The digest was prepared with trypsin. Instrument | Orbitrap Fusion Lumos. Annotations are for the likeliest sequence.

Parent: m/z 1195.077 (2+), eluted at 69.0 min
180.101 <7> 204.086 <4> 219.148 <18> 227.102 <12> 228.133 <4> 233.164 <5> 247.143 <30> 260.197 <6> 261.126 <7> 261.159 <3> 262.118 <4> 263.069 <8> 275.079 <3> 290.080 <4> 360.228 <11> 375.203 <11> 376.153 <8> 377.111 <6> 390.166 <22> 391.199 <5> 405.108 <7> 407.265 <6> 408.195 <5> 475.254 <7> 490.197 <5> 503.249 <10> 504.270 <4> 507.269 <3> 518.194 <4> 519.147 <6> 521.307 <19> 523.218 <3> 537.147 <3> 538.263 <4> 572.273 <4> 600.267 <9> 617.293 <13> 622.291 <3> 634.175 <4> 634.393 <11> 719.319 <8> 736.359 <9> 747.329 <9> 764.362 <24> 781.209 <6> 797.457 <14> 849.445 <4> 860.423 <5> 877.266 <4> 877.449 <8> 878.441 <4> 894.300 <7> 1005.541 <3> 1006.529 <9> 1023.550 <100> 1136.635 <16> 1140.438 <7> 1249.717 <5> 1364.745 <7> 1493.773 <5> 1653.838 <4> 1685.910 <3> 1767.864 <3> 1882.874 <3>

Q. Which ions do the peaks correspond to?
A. {"y2": 260.197, "y3": 407.265, "y4": 521.307, "y5": 634.393, "y6": 797.457, "y8": 1023.550, "y9": 1136.635, "y10": 1249.717, "y11": 1364.745, "y14": 1767.864, "y15": 1882.874, "b2": 247.143, "b3": 360.228, "b4": 507.269, "b5": 622.291, "b9": 1140.438, "y8-H2O": 1005.541, "y8-NH3": 1006.529, "a2": 219.148, "internal-PE": 227.102, "internal-LN": 228.133, "internal-FI-CO": 233.164, "internal-IM(ox)": 261.126, "internal-FI": 261.159, "internal-NF": 262.118, "internal-M(ox)D": 263.069, "internal-NC(cam)": 275.079, "internal-C(cam)E": 290.080, "internal-LNF": 375.203, "internal-IM(ox)D": 376.153, "internal-M(ox)DN": 377.111, "internal-PEY": 390.166, "internal-YLN": 391.199, "internal-C(cam)ED": 405.108, "internal-FIM(ox)": 408.195, "internal-IM(ox)DN": 490.197, "internal-IPEY": 503.249, "internal-C(cam)EDL": 518.194, "internal-DNC(cam)E": 519.147, "internal-FIM(ox)D": 523.218, "internal-M(ox)DNC(cam)": 537.147, "internal-YLNF": 538.263, "internal-PEYLN": 617.293, "internal-PEYLNF": 764.362}

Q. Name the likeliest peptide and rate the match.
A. VFIM(ox)DNC(cam)EDLIPEYLNFIK, 99%